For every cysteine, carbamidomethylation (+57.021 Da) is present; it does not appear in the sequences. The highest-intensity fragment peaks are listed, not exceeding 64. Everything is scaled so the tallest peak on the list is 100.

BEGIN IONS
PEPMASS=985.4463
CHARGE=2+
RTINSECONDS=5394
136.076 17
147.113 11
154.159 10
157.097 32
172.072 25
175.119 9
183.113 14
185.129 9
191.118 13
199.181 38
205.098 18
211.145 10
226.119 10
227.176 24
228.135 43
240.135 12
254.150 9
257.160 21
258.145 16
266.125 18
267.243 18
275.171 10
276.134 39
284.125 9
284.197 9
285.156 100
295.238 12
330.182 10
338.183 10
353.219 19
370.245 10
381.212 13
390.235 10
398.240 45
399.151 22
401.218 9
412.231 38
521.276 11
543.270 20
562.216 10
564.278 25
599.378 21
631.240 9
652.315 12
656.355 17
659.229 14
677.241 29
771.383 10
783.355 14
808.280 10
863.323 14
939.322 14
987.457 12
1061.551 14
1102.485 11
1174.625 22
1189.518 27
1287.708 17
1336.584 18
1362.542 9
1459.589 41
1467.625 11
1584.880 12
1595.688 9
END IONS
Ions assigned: {"b3": 228.135, "internal AFG": 276.134, "y3": 412.231, "b2": 157.097, "y10": 1189.518, "y2-H2O": 257.160, "y4": 543.270, "y11": 1336.584, "y5": 656.355, "y2-NH3": 258.145, "y8": 987.457, "y12": 1467.625, "y9": 1102.485, "y1": 147.113, "y2": 275.171, "y6": 771.383, "y14": 1595.688}
Matches:
* GVAFGAMFSDSEDLMHQK (99%)
Elemental formula: C85H128N22O28S2; Calculated monoisotopic mass: 1968.8710 Da; Precursor error: +3.6 ppm; Intensity explained: 30%; Bonds covered: 14 of 17; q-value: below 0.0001

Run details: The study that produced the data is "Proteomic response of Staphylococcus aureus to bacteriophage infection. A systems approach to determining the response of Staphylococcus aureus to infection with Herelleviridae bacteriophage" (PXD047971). Organism: Staphylococcus aureus. Sample details: strain: SA191REV (sequence type 239); material: cells; medium: LB. Protease used: trypsin. These spectra were measured on Q Exactive HF.